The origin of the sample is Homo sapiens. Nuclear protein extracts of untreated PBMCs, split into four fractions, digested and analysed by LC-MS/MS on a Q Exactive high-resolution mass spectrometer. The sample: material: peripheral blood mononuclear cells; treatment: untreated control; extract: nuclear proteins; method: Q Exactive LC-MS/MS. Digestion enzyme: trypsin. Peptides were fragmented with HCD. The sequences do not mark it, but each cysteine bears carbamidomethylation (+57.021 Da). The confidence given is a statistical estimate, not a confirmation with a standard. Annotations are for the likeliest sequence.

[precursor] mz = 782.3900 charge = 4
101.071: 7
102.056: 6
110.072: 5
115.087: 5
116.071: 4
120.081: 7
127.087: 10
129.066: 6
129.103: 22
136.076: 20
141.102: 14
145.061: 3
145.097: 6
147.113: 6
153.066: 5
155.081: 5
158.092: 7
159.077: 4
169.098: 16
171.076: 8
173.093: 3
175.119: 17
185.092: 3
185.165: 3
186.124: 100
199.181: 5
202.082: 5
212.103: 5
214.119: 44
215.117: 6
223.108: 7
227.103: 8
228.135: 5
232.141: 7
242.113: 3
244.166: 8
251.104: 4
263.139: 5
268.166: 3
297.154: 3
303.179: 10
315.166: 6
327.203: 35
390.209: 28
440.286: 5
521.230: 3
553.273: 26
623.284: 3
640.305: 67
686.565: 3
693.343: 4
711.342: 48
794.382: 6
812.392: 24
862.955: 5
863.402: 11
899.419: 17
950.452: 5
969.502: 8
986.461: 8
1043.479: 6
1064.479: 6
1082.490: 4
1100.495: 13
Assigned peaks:
175.119: y1 +R
232.141: y2 +G
303.179: y3 +A
390.209: y4 +S
553.273: y5 +Y
640.305: y6 +S
711.342: y7 +A
812.392: y8 +T
899.419: y9 +S
986.461: y10 +S
1043.479: y11 +G
1100.495: y12 +G
214.119: b2 +NV
327.203: b3 +L
440.286: b4 +L
158.092: y1-NH3
215.117: y2-NH3
623.284: y6-NH3
794.382: y8-H2O
1082.490: y12-H2O
969.502: b18-NH3^2
186.124: a2
129.066: internal AG
145.061: internal GS
145.097: internal TA-CO
155.081: internal TA-H2O
159.077: internal TG
173.093: internal TA
185.092: internal SP
202.082: internal NS
223.108: internal SY-CO
227.103: internal PE
228.135: internal LN
251.104: internal SY
297.154: internal LNS-H2O
315.166: internal LNS
101.071: Imm-Q
102.056: Imm-E
136.076: Imm-Y
Rank 1: NVLLNSLQKEDKSPETGTAGGSSTASYSAGR at M+1
Probability correct: 90%
Calculated monoisotopic mass: 3124.5273 Da
Bonds covered: 15 of 30
Source protein: Biorientation of chromosomes in cell division protein 1-like 1 (BOD1L1, Q8NFC6)
Protein positions: 2463-2493
Measured neutral mass: 3125.531 Da (M+1 peak)
Order not fixed by the main ion series: N1-V2, N5-A19